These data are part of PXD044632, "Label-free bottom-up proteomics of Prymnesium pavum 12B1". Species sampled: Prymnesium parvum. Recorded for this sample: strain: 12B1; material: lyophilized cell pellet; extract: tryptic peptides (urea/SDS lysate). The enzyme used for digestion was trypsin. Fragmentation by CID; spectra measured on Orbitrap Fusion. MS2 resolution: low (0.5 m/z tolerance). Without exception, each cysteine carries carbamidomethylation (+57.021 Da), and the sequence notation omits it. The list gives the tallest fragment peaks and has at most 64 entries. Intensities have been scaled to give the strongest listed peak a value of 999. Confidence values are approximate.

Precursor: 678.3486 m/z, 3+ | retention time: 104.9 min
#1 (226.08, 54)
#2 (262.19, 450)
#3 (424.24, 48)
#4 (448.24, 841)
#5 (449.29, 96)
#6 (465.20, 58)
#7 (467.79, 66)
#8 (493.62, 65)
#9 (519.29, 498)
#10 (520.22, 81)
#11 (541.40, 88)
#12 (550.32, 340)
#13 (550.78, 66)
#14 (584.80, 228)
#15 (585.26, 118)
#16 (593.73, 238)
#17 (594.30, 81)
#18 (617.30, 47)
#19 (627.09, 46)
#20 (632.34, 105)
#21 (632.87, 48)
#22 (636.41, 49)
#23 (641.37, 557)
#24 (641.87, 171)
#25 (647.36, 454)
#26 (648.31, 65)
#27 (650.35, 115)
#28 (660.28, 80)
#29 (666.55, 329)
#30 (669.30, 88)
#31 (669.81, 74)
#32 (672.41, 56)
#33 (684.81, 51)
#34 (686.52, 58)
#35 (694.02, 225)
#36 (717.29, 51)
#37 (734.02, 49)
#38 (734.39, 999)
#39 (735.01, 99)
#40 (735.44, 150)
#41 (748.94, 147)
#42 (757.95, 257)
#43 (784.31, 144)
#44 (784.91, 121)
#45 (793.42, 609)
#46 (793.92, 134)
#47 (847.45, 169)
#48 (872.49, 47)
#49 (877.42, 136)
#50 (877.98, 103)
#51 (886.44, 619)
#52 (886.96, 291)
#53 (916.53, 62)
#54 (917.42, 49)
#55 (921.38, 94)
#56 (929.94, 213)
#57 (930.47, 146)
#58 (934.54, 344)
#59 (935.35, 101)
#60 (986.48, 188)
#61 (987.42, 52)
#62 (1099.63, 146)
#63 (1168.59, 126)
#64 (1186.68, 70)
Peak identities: 262.19 y2, 448.24 y3, 519.29 y4, 647.36 y5, 734.39 y6, 847.45 y7, 424.24 y7²⁺, 934.54 y8, 467.79 y8²⁺, 617.30 y11²⁺, 686.52 b6, 465.20 b8²⁺, 986.48 b9, 1099.63 b10, 550.32 b10²⁺, 1186.68 b11, 593.73 b11²⁺, 650.35 b12²⁺, 694.02 b13²⁺, 757.95 b14²⁺, 793.42 b15²⁺, 886.44 b16²⁺, 717.29 y6-NH3, 916.53 y8-H2O, 669.30 b6-NH3, 541.40 b10-H2O²⁺, 1168.59 b11-H2O, 584.80 b11-H2O²⁺, 641.37 b12-H2O²⁺, 748.94 b14-H2O²⁺, 929.94 b17²⁺ or y17-H2O²⁺, 672.41 prec-H2O³⁺, 449.29 y3+i, 520.22 y4+i, 648.31 y5+i, 935.35 y8+i, 987.42 b9+i
Call: RVETSLNEGLSLSQAWSR 99%
Calculated mass: 2032.0338 Da
Backbone bonds with an ion: 11 of 17
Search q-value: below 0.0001
Protein match: Photosystem II CP47 reaction center protein (psbB, Q2WEE6)
Position in protein: 265-282
Protein's organism: Prymnesium parvum
Observed mass: 2032.024 Da